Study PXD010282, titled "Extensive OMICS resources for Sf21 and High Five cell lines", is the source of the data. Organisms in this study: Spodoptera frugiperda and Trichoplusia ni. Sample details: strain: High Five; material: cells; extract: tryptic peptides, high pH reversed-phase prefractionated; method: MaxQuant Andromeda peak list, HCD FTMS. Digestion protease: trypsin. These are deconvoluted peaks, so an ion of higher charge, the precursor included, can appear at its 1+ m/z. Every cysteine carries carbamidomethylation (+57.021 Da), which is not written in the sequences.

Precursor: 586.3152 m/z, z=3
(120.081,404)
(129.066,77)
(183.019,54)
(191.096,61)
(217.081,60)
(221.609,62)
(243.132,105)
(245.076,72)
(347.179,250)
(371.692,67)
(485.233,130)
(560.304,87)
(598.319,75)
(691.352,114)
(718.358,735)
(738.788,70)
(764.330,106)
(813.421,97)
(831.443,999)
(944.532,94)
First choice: INQEISQIIEEAIEK [fairly confident]
PTMs: none
Molecular formula: C76H129N19O28
Precursor mass error: -1.0 ppm
Share of listed intensity explained: 60%
Bonds covered: 5 of 14
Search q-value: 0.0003
Measured neutral mass: 1755.924 Da
Order not shown by the fragments: I1-E4, S6-Q7, E10-K15
Annotation: 243.132 internal-EI, 485.233 b4, 598.319 b5, 718.358 y6, 813.421 b7, 831.443 y7, 944.532 y8